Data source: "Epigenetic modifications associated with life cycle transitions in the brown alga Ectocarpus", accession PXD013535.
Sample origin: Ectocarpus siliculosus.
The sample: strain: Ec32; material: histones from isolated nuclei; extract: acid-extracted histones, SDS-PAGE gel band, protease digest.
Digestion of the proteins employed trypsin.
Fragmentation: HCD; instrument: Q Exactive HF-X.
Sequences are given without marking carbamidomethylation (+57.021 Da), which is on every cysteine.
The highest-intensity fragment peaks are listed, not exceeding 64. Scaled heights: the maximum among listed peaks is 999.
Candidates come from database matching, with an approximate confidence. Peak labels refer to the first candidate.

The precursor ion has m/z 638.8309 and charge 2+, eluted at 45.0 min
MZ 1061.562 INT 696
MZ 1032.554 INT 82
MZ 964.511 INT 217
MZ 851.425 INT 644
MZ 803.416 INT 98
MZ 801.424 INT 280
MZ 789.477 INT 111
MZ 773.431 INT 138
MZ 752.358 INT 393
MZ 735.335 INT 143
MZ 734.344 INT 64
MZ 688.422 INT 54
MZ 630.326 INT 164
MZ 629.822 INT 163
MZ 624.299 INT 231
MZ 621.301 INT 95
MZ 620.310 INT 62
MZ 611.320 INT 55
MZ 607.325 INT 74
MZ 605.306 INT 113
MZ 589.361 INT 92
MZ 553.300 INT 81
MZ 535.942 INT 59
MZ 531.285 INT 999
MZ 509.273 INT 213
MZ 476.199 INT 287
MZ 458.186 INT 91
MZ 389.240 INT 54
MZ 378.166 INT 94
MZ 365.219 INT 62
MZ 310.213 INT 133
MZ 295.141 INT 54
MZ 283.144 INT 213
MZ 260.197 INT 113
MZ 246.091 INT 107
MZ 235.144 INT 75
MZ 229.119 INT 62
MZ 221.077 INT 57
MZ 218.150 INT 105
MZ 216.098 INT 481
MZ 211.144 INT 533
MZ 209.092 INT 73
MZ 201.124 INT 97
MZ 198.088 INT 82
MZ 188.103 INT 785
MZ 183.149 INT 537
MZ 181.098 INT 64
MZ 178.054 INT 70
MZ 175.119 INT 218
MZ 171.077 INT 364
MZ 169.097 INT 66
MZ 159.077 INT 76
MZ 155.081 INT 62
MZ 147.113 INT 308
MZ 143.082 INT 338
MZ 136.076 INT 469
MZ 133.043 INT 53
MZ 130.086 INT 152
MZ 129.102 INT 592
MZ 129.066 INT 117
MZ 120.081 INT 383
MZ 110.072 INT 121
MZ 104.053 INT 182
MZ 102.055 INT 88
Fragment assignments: imm(F) at 120.081, y1-18 at 129.102, y1-17 at 130.086, y1 at 147.113, PL-28 internal at 183.149, a2 at 188.103, b2-18 at 198.088, y2-17 at 201.124, PL internal at 211.144, b2 at 216.098, y2 at 218.150, b3-18 at 295.141, PLV internal at 310.213, y3 at 365.219, y5 at 509.273, y10^2+ at 531.285, PLVQD internal at 553.300, y6 at 624.299, precursor-18^2+ at 629.822, precursor-18^2+ iso1 at 630.326, y7-18 at 734.344, y7-17 at 735.335, y7 at 752.358, y8 at 851.425, y9 at 964.511, y10 at 1061.562
Interpretation: NTPLVQDGSFAK - secure, 99%
Modifications: none
Molecular formula: C56H89N15O19
Source protein: Uncharacterized protein (Esi_0099_0098, D8LUC9)
Protein positions: 13-24
Taxon: Ectocarpus siliculosus
Order not shown by the fragments: N1-T2, G8-S9